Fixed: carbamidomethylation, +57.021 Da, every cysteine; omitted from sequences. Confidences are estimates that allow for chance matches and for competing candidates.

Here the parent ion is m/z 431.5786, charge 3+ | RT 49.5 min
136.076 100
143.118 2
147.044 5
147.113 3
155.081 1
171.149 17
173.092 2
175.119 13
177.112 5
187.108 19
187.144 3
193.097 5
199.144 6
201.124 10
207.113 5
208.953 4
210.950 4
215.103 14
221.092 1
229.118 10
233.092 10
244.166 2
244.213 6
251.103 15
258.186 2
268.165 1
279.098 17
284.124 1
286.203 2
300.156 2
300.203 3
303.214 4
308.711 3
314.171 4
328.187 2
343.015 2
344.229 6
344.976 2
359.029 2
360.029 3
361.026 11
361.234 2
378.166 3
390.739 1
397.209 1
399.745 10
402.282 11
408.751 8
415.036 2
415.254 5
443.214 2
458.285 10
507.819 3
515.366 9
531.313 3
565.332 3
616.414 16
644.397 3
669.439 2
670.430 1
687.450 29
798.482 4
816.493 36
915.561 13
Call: YDVVEATIVKR (0.99)
PTMs: none
Formula: C58H97N15O18
Mass error: +0.3 ppm
Cleavages seen: 10 of 10
Protein: Enhancer binding protein-1 (EHI_121780, C4M5C4)
Organism: Entamoeba histolytica
Neutral mass: 1291.714 Da
Marked peaks: immonium Y 136.076, int. AT-H2O 155.081, int. VV-CO 171.149, int. AT 173.092, y1 175.119, int. DV-CO 187.108, int. VV 199.144, int. VE-CO 201.124, int. DV 215.103, int. VE 229.118, a2 251.103, y4^2 258.186, b2 279.098, int. VEA 300.156, y2 303.214, y5^2 308.711, int. DVV 314.171, int. VVE 328.187, y6^2 344.229, b3 378.166, y7-H2O^2 399.745, y3 402.282, y7^2 408.751, int. DVVE 443.214, y8^2 458.285, y9^2 507.819, y4 515.366, y10^2 565.332, y5 616.414, y6-H2O 669.439, y6-NH3 670.430, y6 687.450, y7-H2O 798.482, y7 816.493, y8 915.561

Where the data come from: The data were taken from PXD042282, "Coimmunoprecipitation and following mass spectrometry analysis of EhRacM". The sample originates from Entamoeba histolytica HM-1:IMSS. Sample details: strain: HM-1:IMSS; material: trophozoites; genotype: HA-EhRacM overexpression; treatment: DSP crosslinking; medium: BIS medium; extract: anti-HA co-immunoprecipitation eluate. Proteins were proteolysed with trypsin. What were the spectra measured on? Orbitrap Fusion Lumos.